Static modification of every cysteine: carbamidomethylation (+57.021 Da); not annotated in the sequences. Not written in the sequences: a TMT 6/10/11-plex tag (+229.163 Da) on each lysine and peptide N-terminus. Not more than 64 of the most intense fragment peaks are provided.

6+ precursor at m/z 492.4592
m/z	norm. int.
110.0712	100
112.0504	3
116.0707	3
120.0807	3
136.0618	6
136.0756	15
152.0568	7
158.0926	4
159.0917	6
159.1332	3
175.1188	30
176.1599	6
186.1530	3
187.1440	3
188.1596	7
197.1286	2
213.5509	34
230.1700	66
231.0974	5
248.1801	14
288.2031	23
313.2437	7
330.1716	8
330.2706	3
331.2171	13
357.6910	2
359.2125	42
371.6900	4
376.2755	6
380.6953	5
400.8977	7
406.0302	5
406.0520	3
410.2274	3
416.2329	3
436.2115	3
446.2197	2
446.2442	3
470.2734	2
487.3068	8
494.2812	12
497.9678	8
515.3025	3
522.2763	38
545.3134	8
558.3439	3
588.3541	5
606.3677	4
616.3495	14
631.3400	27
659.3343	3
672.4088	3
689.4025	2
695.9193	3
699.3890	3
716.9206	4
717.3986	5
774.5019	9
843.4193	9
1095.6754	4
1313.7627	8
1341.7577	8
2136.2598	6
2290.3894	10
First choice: EYHTEKLVTSKGDKELR
Confidence in the match: 99%
Modified residues: only the fixed ones; Molecular formula: C120[13C]16H225N29[15N]4O38; Monoisotopic mass: 2948.7106 Da; Cleavages seen: 10 of 16; Source protein: Fibrinogen alpha chain (FGA, P02671); Location: 427-443; Protein's organism: Homo sapiens; Precursor neutral mass: 2948.712 Da
Peaks accounted for: y1+ (175.1188), y2+ (288.2031), y4+ (774.5019), y8++ (695.9193), y9+++ (497.9678), y13++ (1095.6754), b1+ (359.2125), b2+ (522.2763), b3+ (659.3343), b3++ (330.1716), b4++ (380.6953), b6+++ (416.2329), y1-NH3+ (158.0926), b4-H2O++ (371.6900), b5-H2O++ (436.2115), b7-H2O+ (1341.7577), a1+ (331.2171), a2+ (494.2812), a3+ (631.3400), internal TE (231.0974), internal EK (487.3068), internal TEK (588.3541), imm. H (110.0712), imm. Y (136.0756), tag ion (230.1700)

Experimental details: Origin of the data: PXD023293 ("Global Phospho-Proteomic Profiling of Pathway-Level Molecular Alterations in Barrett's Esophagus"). Species of origin: Homo sapiens. Recorded for this sample: material: esophageal biopsy; multiplexed: Barrett's esophagus, paired adjacent normal and non-Barrett's control biopsies. enzyme=trypsin. Which instrument? Q Exactive HF-X. Fragment peaks have been charge-reduced to 1+ wherever their charge could be determined.